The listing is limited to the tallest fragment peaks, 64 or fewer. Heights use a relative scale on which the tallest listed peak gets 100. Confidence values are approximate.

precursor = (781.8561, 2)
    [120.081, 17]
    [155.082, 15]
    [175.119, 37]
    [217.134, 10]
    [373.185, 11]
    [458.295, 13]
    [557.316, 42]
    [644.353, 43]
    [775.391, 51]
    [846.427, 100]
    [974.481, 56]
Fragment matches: 175.12 y_1, 557.32 y_4, 644.35 y_5, 775.39 y_6, 846.43 y_7, 974.48 y_8, 155.08 internal GP, 373.19 internal PFQ, 120.08 imm. F
What it could be:
1. DGDGPFQAMSPWVR, 90%
Modifications: none
Elemental formula: C69H99N19O21S
Calculated monoisotopic mass: 1561.6984 Da
Share of listed intensity explained: 94%
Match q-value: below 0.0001
From protein: DUF4139 domain-containing protein (CCNA_01089, A0A0H3C7A5)
Residues: 74-87
Neutral mass: 1561.698 Da
Order taken from the database: D1-F6, P11-V13

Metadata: Sample: Caulobacter vibrioides. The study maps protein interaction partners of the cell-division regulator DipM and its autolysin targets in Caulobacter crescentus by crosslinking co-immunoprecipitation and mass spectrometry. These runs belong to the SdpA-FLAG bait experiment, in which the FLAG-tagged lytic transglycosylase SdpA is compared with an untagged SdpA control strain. Recorded for this sample: strain: NA1000 derivative; material: cells; extract: anti-FLAG co-immunoprecipitation after formaldehyde crosslinking. Digestion: trypsin. Precursors were fragmented using HCD; instrument: Q Exactive Plus.